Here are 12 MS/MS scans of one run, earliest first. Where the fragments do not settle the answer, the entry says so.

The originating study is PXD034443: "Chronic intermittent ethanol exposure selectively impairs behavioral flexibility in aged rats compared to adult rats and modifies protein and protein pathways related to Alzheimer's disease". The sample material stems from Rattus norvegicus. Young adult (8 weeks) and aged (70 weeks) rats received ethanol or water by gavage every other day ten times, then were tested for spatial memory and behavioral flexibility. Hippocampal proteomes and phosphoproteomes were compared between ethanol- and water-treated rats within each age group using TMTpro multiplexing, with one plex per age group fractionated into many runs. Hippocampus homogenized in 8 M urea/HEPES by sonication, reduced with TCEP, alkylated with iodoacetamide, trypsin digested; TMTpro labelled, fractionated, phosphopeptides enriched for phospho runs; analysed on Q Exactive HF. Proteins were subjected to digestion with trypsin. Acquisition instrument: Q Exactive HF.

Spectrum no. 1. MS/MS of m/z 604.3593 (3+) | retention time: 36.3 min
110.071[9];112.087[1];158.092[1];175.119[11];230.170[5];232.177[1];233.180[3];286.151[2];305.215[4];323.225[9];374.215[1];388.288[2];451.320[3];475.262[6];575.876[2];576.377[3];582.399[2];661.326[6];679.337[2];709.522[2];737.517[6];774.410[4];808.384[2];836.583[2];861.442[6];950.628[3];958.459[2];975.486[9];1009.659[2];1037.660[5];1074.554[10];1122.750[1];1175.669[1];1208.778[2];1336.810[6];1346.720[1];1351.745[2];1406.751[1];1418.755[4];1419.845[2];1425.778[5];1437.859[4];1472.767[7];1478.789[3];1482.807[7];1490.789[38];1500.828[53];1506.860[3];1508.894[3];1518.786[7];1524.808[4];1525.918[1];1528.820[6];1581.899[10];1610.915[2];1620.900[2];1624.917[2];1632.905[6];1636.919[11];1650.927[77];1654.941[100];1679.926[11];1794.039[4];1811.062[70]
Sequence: (tmtpro)-K(tmtpro)VNSLGETAQR (prob. 0.99)
Mass error: +0.2 ppm
Matched intensity: 30%
Neutral mass: 1810.056 Da
Stretches of unproven order: G6-E7
Identified fragments: 112.087 is imm(R-NH3), 158.092 is y1-NH3, 175.119 is y1, 286.151 is y2-NH3, 305.215 is intact tag, 374.215 is y3, 475.262 is y4, 575.876 is b5++, 576.377 is b5++ isotope, 661.326 is y6, 709.522 is a1, 737.517 is b1, 774.410 is y7, 836.583 is b2, 861.442 is y8, 950.628 is b3, 958.459 is y9-NH3, 975.486 is y9, 1009.659 is a4, 1037.660 is b4, 1074.554 is y10, 1336.810 is b7, 1419.845 is b8-H2O, 1437.859 is b8, 1508.894 is b9, 1811.062 is precursor

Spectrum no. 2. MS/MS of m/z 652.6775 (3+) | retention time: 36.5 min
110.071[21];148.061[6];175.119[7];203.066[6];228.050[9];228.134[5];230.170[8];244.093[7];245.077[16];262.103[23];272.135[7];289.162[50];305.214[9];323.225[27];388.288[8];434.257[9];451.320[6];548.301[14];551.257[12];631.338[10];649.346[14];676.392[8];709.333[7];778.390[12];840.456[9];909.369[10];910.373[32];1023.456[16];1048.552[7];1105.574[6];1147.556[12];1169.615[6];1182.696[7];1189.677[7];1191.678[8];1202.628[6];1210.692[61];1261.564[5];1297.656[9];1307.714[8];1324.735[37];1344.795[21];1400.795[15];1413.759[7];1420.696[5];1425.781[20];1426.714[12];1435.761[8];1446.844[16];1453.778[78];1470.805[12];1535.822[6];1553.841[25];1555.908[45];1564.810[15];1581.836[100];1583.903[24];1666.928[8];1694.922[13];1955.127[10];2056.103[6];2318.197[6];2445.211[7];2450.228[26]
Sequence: (tmtpro)-ENTEK(tmtpro)NEQINE (prob. 0.99)
Mass error: +0.7 ppm
Matched intensity: 50%
Neutral mass: 1955.011 Da
Stretches of unproven order: none
Identified fragments: 148.061 is y1, 228.134 is IN internal, 244.093 is y2-H2O, 245.077 is y2-NH3, 262.103 is y2, 305.214 is intact tag, 434.257 is b1, 548.301 is b2, 631.338 is b3-H2O, 649.346 is b3, 676.392 is EK(tmtpro)N internal, 778.390 is b4, 1182.696 is a5, 1210.692 is b5, 1307.714 is b6-NH3, 1324.735 is b6, 1425.781 is a7, 1435.761 is b7-H2O, 1453.778 is b7, 1553.841 is a8, 1564.810 is b8-NH3, 1581.836 is b8, 1666.928 is a9, 1694.922 is b9

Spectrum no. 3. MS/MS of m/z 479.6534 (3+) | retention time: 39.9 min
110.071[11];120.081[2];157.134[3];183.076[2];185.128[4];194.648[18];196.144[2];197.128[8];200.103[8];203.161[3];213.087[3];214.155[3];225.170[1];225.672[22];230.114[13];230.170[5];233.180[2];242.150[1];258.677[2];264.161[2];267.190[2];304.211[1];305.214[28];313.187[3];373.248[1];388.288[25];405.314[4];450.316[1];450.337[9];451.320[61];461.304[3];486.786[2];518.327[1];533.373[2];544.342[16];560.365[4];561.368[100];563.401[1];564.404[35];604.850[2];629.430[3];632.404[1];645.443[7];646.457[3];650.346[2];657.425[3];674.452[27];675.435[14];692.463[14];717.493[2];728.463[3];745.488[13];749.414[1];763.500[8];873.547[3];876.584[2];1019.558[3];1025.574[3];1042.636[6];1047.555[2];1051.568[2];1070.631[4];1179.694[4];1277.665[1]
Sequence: K(tmtpro)QLAQIK(tmtpro) (prob. 0.80) or (tmtpro)-KQLAQIK(tmtpro) (prob. 0.10)
The peaks do not settle the modification site.
Source protein: Transitional endoplasmic reticulum ATPase (Vcp, P46462)
Position in protein: 211-217
Protein's organism: Rattus norvegicus
Neutral mass: 1435.938 Da
Identified fragments, taking the likeliest candidate: 157.134 is LA-CO internal, 185.128 is LA internal, 200.103 is AQ internal, 214.155 is QL-CO internal, 242.150 is QL internal, 305.214 is intact tag, 313.187 is QLA internal, 373.248 is b4++, 405.314 is a1, 451.320 is y1, 533.373 is a2, 544.342 is b2-NH3, 561.368 is b2, 564.404 is y2, 646.457 is a3, 657.425 is b3-NH3, 674.452 is b3, 675.435 is y3-NH3, 692.463 is y3, 717.493 is a4, 728.463 is b4-NH3, 745.488 is b4, 763.500 is y4, 873.547 is b5, 876.584 is y5

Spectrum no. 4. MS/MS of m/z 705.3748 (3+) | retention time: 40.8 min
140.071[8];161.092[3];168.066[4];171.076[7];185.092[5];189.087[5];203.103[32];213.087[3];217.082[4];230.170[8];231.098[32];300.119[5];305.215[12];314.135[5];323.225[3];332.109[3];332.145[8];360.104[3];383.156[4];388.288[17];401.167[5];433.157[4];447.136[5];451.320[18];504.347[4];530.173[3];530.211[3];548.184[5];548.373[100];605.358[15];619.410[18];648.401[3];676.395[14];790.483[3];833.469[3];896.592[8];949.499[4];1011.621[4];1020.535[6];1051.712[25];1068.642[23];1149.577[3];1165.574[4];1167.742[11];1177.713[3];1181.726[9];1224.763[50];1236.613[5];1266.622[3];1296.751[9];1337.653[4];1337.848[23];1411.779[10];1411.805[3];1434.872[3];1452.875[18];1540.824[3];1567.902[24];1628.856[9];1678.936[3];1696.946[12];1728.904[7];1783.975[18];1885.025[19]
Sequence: TETSEDDLGDK(tmtpro)APK(tmtpro) (prob. 0.90)
Mass error: -0.5 ppm
Matched intensity: 44%
Neutral mass: 2113.103 Da
Stretches of unproven order: T1-E2, S4-D10
Identified fragments: 203.103 is a2, 213.087 is b2-H2O, 231.098 is b2, 305.215 is intact tag, 314.135 is b3-H2O, 332.109 is SED internal, 332.145 is b3, 360.104 is EDD internal, 401.167 is b4-H2O, 433.157 is TSED internal, 447.136 is SEDD internal, 451.320 is y1, 530.211 is b5-H2O, 548.373 is y2, 605.358 is GDK(tmtpro) internal, 619.410 is y3, 676.395 is GDK(tmtpro)A internal, 1051.712 is y4

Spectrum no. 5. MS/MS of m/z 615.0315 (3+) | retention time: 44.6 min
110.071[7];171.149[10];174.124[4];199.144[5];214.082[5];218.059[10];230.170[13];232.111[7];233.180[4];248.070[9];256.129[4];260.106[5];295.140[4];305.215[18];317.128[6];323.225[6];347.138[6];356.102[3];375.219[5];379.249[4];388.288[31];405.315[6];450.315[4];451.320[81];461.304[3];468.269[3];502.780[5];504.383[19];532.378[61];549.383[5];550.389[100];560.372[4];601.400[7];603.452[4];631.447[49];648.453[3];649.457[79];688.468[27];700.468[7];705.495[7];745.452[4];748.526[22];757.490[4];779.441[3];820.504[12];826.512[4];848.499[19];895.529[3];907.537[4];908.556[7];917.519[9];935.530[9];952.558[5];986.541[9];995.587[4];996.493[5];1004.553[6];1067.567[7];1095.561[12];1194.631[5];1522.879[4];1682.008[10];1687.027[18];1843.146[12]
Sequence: K(tmtpro)VVGC(cam)SC(cam)VVVK(tmtpro) (prob. 0.99)
Mass error: +0.6 ppm
Matched intensity: 74%
Neutral mass: 1842.073 Da
Stretches of unproven order: K1-V2
Identified fragments: 171.149 is VV-CO internal, 199.144 is VV internal, 218.059 is GC(cam) internal, 232.111 is C(cam)V-CO internal, 248.070 is C(cam)S internal, 260.106 is C(cam)V internal, 305.215 is intact tag, 317.128 is VGC(cam) internal, 347.138 is SC(cam)V internal, 405.315 is a1, 451.320 is y1, 468.269 is b6++, 504.383 is a2, 532.378 is b2, 550.389 is y2, 603.452 is a3, 631.447 is b3, 649.457 is y3, 688.468 is b4, 748.526 is y4, 820.504 is a5, 848.499 is b5, 907.537 is a6, 908.556 is y5, 917.519 is b6-H2O, 935.530 is b6, 995.587 is y6, 1067.567 is a7, 1095.561 is b7, 1194.631 is b8

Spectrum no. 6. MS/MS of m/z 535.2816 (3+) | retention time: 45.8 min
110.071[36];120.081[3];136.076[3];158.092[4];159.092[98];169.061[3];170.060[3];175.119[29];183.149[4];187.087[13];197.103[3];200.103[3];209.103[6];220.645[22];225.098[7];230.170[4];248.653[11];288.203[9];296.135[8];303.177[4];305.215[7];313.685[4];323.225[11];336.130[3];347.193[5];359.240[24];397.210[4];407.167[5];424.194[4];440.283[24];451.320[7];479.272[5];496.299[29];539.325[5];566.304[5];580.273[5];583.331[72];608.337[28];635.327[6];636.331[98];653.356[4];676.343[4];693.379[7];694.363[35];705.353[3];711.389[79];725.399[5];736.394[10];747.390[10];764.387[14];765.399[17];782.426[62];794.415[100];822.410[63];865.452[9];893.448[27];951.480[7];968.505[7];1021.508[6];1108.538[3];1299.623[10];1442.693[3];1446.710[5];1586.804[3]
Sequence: (tmtpro)-Q(-nh3)GYWAQSHALR (prob. 0.70)
Neutral mass: 1602.823 Da
Identified fragments: 110.071 is imm(H), 136.076 is imm(Y), 158.092 is y1-NH3, 159.092 is imm(W), 175.119 is y1, 197.103 is SH-CO internal, 200.103 is AQ internal, 209.103 is HA internal, 225.098 is SH internal, 248.653 is y4++, 288.203 is y2, 296.135 is SHA internal, 305.215 is intact tag, 347.193 is y6-H2O++, 359.240 is y3, 424.194 is AQSH internal, 479.272 is y4-NH3, 496.299 is y4, 566.304 is y5-NH3, 583.331 is y5, 608.337 is a3, 636.331 is b3, 693.379 is y6-H2O, 694.363 is y6-NH3, 711.389 is y6, 765.399 is y7-NH3, 782.426 is y7, 794.415 is a4, 822.410 is b4, 865.452 is a5, 893.448 is b5, 951.480 is y8-NH3, 968.505 is y8, 1021.508 is b6, 1108.538 is b7

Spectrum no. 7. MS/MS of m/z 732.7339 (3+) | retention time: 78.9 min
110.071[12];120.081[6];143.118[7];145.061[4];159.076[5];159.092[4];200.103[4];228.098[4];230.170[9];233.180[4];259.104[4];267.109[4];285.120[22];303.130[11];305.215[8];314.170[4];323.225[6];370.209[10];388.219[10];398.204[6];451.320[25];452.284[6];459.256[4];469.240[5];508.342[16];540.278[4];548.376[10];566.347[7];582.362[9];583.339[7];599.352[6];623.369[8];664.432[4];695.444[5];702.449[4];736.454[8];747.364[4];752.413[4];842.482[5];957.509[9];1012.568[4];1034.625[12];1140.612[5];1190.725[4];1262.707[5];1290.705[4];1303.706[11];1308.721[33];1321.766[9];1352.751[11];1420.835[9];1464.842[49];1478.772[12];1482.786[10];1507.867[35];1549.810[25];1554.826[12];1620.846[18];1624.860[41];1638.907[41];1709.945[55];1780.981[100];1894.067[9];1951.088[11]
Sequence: SGTGIAAMSVMRPELIMK(tmtpro) (prob. 0.99)
Mass error: -0.1 ppm
Matched intensity: 48%
Source protein: V-type proton ATPase 16 kDa proteolipid subunit c (Atp6v0c, P63081)
Position in protein: 37-54
Protein's organism: Rattus norvegicus
Neutral mass: 2195.180 Da
Stretches of unproven order: S1-G2, P13-L15
Identified fragments: 145.061 is b2, 159.076 is GT internal, 228.098 is b3-H2O, 285.120 is b4-H2O, 303.130 is b4, 305.215 is intact tag, 398.204 is b5-H2O, 451.320 is y1, 469.240 is b6-H2O, 540.278 is b7-H2O, 582.362 is y2, 695.444 is y3, 1034.625 is y6, 1190.725 is y7, 1321.766 is y8, 1420.835 is y9, 1507.867 is y10, 1638.907 is y11, 1709.945 is y12, 1780.981 is y13, 1894.067 is y14, 1951.088 is y15

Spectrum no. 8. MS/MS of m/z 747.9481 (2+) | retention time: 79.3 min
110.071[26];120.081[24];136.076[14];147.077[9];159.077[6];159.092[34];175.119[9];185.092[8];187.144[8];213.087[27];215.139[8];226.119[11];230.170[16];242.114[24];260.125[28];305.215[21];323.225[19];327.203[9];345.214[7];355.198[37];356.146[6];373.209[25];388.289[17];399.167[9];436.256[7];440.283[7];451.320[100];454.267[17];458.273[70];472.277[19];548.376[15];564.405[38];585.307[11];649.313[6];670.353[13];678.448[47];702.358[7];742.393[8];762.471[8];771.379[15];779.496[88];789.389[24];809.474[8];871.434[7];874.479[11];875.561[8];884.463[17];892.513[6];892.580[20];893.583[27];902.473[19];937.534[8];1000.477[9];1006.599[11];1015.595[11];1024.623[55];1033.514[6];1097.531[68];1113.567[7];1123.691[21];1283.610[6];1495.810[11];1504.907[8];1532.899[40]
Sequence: SATIVMLTNLK(tmtpro) (prob. 0.99)
Mass error: +0.3 ppm
Matched intensity: 40%
Source protein: Receptor-type tyrosine-protein phosphatase epsilon (Ptpre, B2GV87)
Position in protein: 226-236
Protein's organism: Rattus norvegicus
Neutral mass: 1493.882 Da
Stretches of unproven order: S1-A2
Identified fragments: 159.077 is b2, 242.114 is b3-H2O, 260.125 is b3, 305.215 is intact tag, 345.214 is a4, 355.198 is b4-H2O, 373.209 is b4, 451.320 is y1, 454.267 is b5-H2O, 472.277 is b5, 564.405 is y2, 585.307 is b6-H2O, 678.448 is y3, 762.471 is y4-NH3, 779.496 is y4, 875.561 is y5-NH3, 892.580 is y5, 1006.599 is y6-NH3

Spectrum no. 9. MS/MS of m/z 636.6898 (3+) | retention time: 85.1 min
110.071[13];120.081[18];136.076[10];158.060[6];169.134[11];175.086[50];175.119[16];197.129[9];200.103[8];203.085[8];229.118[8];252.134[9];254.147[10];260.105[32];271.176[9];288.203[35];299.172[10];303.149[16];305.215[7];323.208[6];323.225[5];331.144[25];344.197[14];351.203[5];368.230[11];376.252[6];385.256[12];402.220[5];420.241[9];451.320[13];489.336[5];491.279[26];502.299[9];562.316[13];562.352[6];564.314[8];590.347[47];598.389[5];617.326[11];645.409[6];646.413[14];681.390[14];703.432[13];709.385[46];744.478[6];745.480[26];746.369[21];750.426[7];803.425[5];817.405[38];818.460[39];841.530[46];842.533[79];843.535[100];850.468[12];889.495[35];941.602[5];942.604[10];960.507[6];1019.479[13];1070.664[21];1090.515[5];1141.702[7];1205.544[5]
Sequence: (tmtpro)-FTYSLLEHVELPR (prob. 0.30)
Neutral mass: 1907.048 Da
Identified fragments: 110.071 is imm(H), 120.081 is imm(F), 136.076 is imm(Y), 175.119 is y1, 305.215 is intact tag, 368.230 is y3-NH3, 385.256 is y3, 750.426 is y6, 803.425 is b4

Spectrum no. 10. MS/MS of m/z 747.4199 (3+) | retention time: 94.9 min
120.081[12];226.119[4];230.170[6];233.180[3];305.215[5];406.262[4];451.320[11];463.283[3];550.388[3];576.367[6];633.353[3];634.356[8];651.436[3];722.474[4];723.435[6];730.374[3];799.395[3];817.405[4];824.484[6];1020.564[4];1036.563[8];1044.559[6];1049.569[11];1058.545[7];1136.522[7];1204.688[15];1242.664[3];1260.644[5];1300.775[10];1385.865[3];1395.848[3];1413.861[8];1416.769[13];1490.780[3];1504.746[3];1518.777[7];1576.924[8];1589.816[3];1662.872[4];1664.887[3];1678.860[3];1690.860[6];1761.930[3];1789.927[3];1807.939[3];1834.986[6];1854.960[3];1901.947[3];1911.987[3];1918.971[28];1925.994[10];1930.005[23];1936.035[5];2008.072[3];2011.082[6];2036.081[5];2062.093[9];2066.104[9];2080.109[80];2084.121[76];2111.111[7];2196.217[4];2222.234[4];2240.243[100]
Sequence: (tmtpro)-TGLFTPDLAFEATVK(tmtpro) + a sodium ion in place of a proton (+21.982 Da) (site open) (prob. 0.90)
Neutral mass: 2239.238 Da
Identified fragments: 120.081 is imm(F), 305.215 is intact tag, 406.262 is b1, 451.320 is y1, 463.283 is b2, 550.388 is y2, 576.367 is b3, 651.436 is y3, 722.474 is y4, 723.435 is b4, 824.484 is b5, 1058.545 is b7, 1242.664 is b9, 1416.769 is y10, 1490.780 is a11, 1518.777 is b11, 1589.816 is b12, 1662.872 is a13, 1664.887 is y12, 1690.860 is b13, 1761.930 is a14, 1789.927 is b14, 1834.986 is y14, 2240.243 is precursor

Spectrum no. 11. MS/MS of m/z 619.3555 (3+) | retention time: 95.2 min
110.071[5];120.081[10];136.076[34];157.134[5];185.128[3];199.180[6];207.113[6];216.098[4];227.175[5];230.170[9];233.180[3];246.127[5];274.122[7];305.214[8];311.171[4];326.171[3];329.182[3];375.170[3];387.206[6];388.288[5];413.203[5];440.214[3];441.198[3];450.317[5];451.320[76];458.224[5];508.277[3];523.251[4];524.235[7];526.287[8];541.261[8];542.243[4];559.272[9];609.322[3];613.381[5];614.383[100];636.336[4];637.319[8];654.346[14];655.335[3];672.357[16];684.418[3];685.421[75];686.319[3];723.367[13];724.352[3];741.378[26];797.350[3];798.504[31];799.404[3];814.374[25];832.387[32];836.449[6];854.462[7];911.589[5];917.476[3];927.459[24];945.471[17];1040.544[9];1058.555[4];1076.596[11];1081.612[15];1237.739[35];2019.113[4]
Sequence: QSLETIC(cam)LLLAYK(tmtpro) (prob. 0.99)
Mass error: -0.2 ppm
Matched intensity: 71%
Neutral mass: 1855.045 Da
Stretches of unproven order: Q1-S2
Identified fragments: 136.076 is imm(Y), 157.134 is LA-CO internal, 185.128 is LA internal, 199.180 is LL-CO internal, 216.098 is b2, 227.175 is LL internal, 246.127 is IC(cam)-CO internal, 274.122 is IC(cam) internal, 305.214 is intact tag, 311.171 is b3-H2O, 329.182 is b3, 375.170 is TIC(cam) internal, 387.206 is IC(cam)L internal, 440.214 is b4-H2O, 441.198 is b4-NH3, 451.320 is y1, 458.224 is b4, 541.261 is b5-H2O, 542.243 is b5-NH3, 559.272 is b5, 614.383 is y2, 654.346 is b6-H2O, 655.335 is b6-NH3, 672.357 is b6, 685.421 is y3, 798.504 is y4, 814.374 is b7-H2O, 832.387 is b7, 911.589 is y5, 917.476 is a8, 927.459 is b8-H2O, 945.471 is b8, 1040.544 is b9-H2O, 1058.555 is b9

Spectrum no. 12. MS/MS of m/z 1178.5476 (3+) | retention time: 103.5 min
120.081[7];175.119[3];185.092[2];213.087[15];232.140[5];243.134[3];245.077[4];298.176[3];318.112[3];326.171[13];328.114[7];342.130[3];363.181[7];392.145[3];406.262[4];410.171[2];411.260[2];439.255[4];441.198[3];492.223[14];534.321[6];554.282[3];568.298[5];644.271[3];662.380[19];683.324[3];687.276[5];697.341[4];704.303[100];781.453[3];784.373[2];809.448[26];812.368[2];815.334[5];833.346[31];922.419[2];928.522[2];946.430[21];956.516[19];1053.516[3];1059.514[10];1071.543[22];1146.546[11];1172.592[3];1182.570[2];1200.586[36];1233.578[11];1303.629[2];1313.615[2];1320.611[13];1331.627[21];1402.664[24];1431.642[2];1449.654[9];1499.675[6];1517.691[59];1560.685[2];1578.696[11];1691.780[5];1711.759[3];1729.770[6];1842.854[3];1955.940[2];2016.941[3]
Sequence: (tmtpro)-TQQFFDEMADPDLLEESSSLLEPN(deam)EMGR (prob. 0.98)
Mass error: +0.7 ppm
Matched intensity: 96%
Source protein: V-type proton ATPase 116 kDa subunit a 1 (Atp6v0a1, P25286)
Position in protein: 135-162
Protein's organism: Rattus norvegicus
Neutral mass: 3532.621 Da
Stretches of unproven order: P11-D12, P23-N24
Identified fragments: 120.081 is imm(F), 175.119 is y1, 185.092 is DP-CO internal, 213.087 is DP internal, 232.140 is y2, 243.134 is LE internal, 245.077 is DE internal, 318.112 is MAD internal, 326.171 is PDL internal, 328.114 is DPD internal, 342.130 is EPN(deam) internal, 363.181 is y3, 392.145 is FDE internal, 406.262 is b1, 410.171 is FFD internal, 439.255 is PDLL internal, 441.198 is DPDL internal, 492.223 is y4, 534.321 is b2, 568.298 is PDLLE internal, 662.380 is b3, 687.276 is y6-NH3, 697.341 is PDLLEE internal, 704.303 is y6, 781.453 is a4, 809.448 is b4, 815.334 is y7-H2O, 833.346 is y7, 928.522 is a5, 946.430 is y8, 956.516 is b5, 1059.514 is y9, 1071.543 is b6, 1146.546 is y10, 1172.592 is a7, 1182.570 is b7-H2O, 1200.586 is b7, 1233.578 is y11, 1303.629 is a8, 1313.615 is b8-H2O, 1320.611 is y12, 1331.627 is b8, 1402.664 is b9, 1431.642 is y13-H2O, 1449.654 is y13, 1499.675 is b10-H2O, 1517.691 is b10, 1560.685 is y14-H2O, 1578.696 is y14, 1691.780 is y15, 1711.759 is b12-H2O, 1729.770 is b12, 1842.854 is b13, 1955.940 is b14, 2016.941 is y18